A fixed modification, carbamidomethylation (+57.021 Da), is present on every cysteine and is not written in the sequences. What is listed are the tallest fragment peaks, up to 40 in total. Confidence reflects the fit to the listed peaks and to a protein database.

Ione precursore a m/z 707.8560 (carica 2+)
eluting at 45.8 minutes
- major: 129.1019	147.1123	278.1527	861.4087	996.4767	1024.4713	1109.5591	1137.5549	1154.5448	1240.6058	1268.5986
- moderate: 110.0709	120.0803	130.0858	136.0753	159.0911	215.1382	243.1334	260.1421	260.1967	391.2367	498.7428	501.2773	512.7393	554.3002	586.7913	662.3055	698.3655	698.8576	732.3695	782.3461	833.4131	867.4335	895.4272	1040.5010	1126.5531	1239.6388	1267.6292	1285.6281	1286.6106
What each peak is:
147.1123,y1 +K
278.1527,y2 +M
391.2367,y3 +L
554.3002,y4 +Y
586.7913,y9^2
243.1334,b2 +LE
732.3695,b6
861.4087,b7 +E
1024.4713,b8 +Y
512.7393,b8^2
1137.5549,b9 +L
1268.5986,b10 +M
129.1019,y1-H2O
130.0858,y1-NH3
260.1421,y2-H2O
215.1382,a2
833.4131,a7
996.4767,a8
1109.5591,a9
1240.6058,a10
120.0803,imm F
136.0753,imm Y
Peptide: LEGREFEYLMK
ID confidence: 99%
Competing matches: none in contention
Mods: none
Elemental formula: C64H99N15O19S
Error: +0.9 ppm
Intensity explained: 81%
Bond coverage: 6 of 10
From protein: Forkhead box protein K2 (FOXK2, Q01167)
Observed mass: 1413.697 Da
Residues whose order the peaks leave open: L1-E2, G3-F6

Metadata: Source organism: Homo sapiens. Enzymatic digestion was performed using trypsin. Spectra were recorded on Orbitrap Fusion Lumos using HCD fragmentation.